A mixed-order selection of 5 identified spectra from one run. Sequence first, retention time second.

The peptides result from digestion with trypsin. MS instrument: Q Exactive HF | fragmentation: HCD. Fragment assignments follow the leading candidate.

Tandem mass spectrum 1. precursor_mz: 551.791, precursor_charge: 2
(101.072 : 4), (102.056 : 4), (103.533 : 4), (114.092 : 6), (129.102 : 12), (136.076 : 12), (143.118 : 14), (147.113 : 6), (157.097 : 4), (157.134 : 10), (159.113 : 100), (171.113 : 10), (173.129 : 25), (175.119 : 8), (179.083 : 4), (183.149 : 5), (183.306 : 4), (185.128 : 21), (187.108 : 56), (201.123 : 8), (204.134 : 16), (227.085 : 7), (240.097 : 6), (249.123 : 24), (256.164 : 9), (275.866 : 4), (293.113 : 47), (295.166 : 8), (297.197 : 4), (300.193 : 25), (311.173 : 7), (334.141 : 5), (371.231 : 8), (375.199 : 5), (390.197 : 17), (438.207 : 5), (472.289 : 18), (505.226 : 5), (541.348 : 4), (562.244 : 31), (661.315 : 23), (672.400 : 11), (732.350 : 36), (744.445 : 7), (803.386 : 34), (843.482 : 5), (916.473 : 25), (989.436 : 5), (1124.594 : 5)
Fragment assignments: y1 = 147.113; y2 = 204.134; y4 = 390.197; y5 = 505.226; y6 = 562.244; y7 = 661.315; y8 = 732.350; y9 = 803.386; y10 = 916.473; b2 = 187.108; b3 = 300.193; b4 = 371.231; y1-H2O = 129.102; a2 = 159.113; int. AV-CO = 143.118; int. VG = 157.097; int. LA-CO = 157.134; int. AV = 171.113; int. LA = 185.128; int. LAA = 256.164; immonium E = 102.056
Peptide: SVLAAVGDGEGK
Reliability: very strong
Could also be: n/a
Elution time: 23.5 minutes

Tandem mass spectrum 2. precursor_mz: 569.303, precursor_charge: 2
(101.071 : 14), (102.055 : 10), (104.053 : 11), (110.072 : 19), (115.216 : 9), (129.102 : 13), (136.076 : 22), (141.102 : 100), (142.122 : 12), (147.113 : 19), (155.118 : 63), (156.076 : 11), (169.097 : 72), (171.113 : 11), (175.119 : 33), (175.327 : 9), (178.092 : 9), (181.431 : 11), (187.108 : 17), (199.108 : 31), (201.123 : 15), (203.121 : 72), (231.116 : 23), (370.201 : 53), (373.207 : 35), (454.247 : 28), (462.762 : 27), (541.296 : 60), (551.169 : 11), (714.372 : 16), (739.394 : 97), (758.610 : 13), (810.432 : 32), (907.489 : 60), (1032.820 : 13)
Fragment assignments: y1 = 147.113; y3 = 373.207; y5 = 541.296; y7 = 739.394; y7++ = 370.201; y8 = 810.432; y9 = 907.489; y9++ = 454.247; b2 = 231.116; y1-H2O = 129.102; a2 = 203.121; int. PA-CO = 141.102; int. PA = 169.097; int. PT-CO = 171.113; int. PT = 199.108; immonium E = 102.055; immonium M = 104.053
Peptide: VMPAPTPAPEK
Reliability: very strong
Could also be: n/a
Elution time: 16.8 minutes

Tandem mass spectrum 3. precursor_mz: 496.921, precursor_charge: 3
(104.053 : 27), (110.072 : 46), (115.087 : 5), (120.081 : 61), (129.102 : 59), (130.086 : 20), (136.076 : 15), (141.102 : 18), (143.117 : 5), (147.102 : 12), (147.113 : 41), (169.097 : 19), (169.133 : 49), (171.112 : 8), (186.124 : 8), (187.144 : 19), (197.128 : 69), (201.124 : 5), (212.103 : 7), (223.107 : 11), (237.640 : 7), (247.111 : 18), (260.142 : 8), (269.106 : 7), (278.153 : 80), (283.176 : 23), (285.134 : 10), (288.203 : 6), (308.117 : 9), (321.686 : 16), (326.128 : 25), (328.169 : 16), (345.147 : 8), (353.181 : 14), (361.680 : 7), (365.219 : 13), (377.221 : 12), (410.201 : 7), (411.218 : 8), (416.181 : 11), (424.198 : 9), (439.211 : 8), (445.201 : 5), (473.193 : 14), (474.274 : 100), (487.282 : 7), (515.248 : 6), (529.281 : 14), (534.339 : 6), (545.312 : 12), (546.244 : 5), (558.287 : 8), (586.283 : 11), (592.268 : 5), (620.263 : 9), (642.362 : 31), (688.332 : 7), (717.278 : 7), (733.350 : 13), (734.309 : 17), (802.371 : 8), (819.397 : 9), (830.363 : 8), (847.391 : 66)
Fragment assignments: y1 = 147.113; y2 = 278.153; y3 = 377.221; y4 = 474.274; y4++ = 237.640; y5 = 545.312; y6 = 642.362; y6++ = 321.686; y12++ = 688.332; b2 = 171.112; b4 = 439.211; b5 = 586.283; b6 = 733.350; b7 = 847.391; b7++ = 424.198; y1-H2O = 129.102; y1-NH3 = 130.086; y2-H2O = 260.142; b7-NH3 = 830.363; a2 = 143.117; a4 = 411.218; a5 = 558.287; a7 = 819.397; int. PA-CO = 141.102; int. PA = 169.097; int. PV-CO = 169.133; int. PV = 197.128; int. NP = 212.103; int. MH = 269.106; int. HF = 285.134; int. GMH = 326.128; int. PVM = 328.169; int. PAPV = 365.219; int. GMHF = 473.193; int. HFFN = 546.244; immonium M = 104.053; immonium H = 110.072; immonium F = 120.081
Peptide: IGMHFFNPAPVMK
Reliability: very strong
Could also be: n/a
Elution time: 41.0 minutes

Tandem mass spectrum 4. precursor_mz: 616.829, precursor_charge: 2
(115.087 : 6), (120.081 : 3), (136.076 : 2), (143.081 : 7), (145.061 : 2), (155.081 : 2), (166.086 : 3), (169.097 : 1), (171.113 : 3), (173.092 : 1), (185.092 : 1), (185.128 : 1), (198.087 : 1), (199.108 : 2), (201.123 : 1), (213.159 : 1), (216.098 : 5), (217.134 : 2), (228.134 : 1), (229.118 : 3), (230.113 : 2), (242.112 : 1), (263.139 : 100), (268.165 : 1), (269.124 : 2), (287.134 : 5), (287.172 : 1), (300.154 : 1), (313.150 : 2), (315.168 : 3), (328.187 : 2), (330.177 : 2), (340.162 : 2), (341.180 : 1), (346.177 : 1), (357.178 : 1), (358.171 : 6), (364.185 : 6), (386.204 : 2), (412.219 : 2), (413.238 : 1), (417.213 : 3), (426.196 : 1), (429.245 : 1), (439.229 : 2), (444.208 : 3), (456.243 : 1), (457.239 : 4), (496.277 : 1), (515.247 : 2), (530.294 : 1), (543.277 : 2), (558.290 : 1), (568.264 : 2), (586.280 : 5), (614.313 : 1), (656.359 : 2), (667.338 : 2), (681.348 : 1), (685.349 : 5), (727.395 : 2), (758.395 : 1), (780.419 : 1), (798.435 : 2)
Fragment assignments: y1 = 166.086; y2 = 263.139; y3 = 364.185; b2 = 143.081; b3 = 230.113; b4 = 287.134; b5 = 358.171; b6 = 457.239; b7 = 586.280; b8 = 685.349; b9 = 798.435; y3-H2O = 346.177; y4-H2O = 417.213; y5-H2O = 530.294; b4-H2O = 269.124; b5-H2O = 340.162; b6-H2O = 439.229; b8-H2O = 667.338; b9-H2O = 780.419; a2 = 115.087; a5 = 330.177; a6 = 429.245; a7 = 558.290; int. SG = 145.061; int. AT-H2O = 155.081; int. AV = 171.113; int. AT = 173.092; int. LA = 185.128; int. ASG-H2O = 198.087; int. TP = 199.108; int. VE-CO = 201.123; int. VL = 213.159; int. ASG = 216.098; int. GAV = 228.134; int. VE = 229.118; int. AVE = 300.154; int. SGAV = 315.168; int. VEV = 328.187; int. GAVE = 357.178; int. EVLA = 413.238; immonium F = 120.081
Peptide: AASGAVEVLATPF
Reliability: very strong
Could also be: n/a
Elution time: 49.9 minutes

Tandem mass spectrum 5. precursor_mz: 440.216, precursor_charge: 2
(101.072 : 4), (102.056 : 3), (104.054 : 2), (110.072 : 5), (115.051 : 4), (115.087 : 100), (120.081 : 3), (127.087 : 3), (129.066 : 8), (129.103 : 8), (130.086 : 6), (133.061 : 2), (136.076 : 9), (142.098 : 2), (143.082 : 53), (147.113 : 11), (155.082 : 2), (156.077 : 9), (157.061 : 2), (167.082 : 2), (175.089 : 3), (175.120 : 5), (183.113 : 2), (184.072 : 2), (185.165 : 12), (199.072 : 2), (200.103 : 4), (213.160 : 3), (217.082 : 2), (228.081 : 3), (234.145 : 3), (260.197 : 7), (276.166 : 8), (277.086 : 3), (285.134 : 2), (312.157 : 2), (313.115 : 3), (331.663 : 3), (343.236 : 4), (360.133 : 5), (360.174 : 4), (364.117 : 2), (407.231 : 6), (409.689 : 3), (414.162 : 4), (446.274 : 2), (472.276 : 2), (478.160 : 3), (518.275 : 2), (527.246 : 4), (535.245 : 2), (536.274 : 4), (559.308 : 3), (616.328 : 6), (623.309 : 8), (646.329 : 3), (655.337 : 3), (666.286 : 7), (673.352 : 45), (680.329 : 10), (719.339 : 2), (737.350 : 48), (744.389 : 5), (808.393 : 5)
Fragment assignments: y1 = 147.113; y2 = 260.197; y3 = 407.231; y4 = 536.274; y5 = 623.309; y5++ = 312.157; y6 = 680.329; y7 = 737.350; y8 = 808.393; b2 = 143.082; b3 = 200.103; y1-H2O = 129.103; y1-NH3 = 130.086; y3-CH4SO = 343.236; y4-CH4SO = 472.276; y5-CH4SO = 559.308; y6-CH4SO = 616.328; y6-H2O++ = 331.663; y7-CH4SO = 673.352; y7-H2O = 719.339; y7-H2O++ = 360.174; y8-CH4SO = 744.389; a2 = 115.087; int. AG-CO = 101.072; int. GG = 115.051; int. AG = 129.066; int. SE-H2O = 199.072; int. SE = 217.082; int. EM(+15.99) = 277.086; int. SEM(+15.99) = 364.117; immonium E = 102.056; immonium M = 104.054
Peptide: AAGGSEM(+15.99)LK
Reliability: very strong
Could also be: n/a
Elution time: 13.2 minutes